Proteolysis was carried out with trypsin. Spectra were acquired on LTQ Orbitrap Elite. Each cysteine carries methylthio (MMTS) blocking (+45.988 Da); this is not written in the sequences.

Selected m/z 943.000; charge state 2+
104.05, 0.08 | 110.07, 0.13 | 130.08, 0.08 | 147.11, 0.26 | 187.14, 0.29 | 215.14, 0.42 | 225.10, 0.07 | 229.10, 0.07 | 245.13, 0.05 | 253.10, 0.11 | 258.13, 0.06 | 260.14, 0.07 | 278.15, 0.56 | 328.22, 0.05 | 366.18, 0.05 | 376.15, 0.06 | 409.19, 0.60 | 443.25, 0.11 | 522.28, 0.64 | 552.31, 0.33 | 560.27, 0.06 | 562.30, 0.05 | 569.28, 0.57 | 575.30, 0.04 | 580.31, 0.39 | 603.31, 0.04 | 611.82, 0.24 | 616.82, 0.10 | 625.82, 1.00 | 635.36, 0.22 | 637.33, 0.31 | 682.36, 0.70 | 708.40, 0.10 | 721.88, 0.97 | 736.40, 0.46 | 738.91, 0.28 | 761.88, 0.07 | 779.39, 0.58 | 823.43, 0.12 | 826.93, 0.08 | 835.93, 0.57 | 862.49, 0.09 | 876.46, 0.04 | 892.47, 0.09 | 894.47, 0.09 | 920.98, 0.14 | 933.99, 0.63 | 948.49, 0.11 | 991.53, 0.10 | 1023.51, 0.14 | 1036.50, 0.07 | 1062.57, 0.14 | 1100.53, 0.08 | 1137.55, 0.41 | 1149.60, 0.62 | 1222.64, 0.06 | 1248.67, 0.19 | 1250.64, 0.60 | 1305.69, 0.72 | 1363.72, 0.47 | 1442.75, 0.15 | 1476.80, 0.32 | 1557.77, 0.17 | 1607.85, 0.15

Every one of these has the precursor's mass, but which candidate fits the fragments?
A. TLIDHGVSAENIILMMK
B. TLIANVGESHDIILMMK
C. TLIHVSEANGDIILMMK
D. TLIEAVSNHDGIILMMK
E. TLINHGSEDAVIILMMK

Result: A, TLIDHGVSAENIILMMK. b and y ions that find a matching peak: 36 for A, 21 for B, 20 for C, 20 for D and 20 for E.

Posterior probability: 99%
Fragment matches:
| m/z | ion |
|---|---|
| 625.82 | b12(2+) |
| 721.88 | y13(2+) |
| 1305.69 | y12 |
| 682.36 | b13(2+) |
| 522.28 | y4 |
| 933.99 | prec-H2O(2+) |
| 1149.60 | y10 |
| 409.19 | y3 |
| 1250.64 | b12 |
| 779.39 | y14(2+) |
| 569.28 | b11(2+) |
| 835.93 | y15(2+) |
| 278.15 | y2 |
| 1363.72 | b13 |
| 736.40 | b7 |
| 215.14 | b2 |
| 1137.55 | b11 |
| 580.31 | b5 |
| 552.31 | a5 |
| 1476.80 | b14 |
| 637.33 | b6 |
| 738.91 | b14(2+) |
| 147.11 | y1 |
| 635.36 | y5 |
| 1248.67 | y11 |
| 1557.77 | y14 |
| 1607.85 | b15 |
| 1442.75 | y13 |
| 1023.51 | b10 |
| 1062.57 | y9 |
| 110.07 | imm H |
| 823.43 | b8 |
| 253.10 | internal DH |
| 443.25 | b4 |
| 616.82 | b12-H2O(2+) |
| 708.40 | a7 |
| 991.53 | y8 |
| 892.47 | y16(2+) |
| 894.47 | b9 |
| 862.49 | y7 |
| 826.93 | y15-H2O(2+) |
| 130.08 | y1-NH3 |
| 104.05 | imm M |
| 260.14 | y2-H2O |
| 1222.64 | a12 |
| 560.27 | b11-H2O(2+) |
| 328.22 | b3 |
| 245.13 | internal LM |
| 562.30 | b5-H2O |
| 366.18 | internal IDH |
| 876.46 | b9-H2O |
| 575.30 | y10(2+) |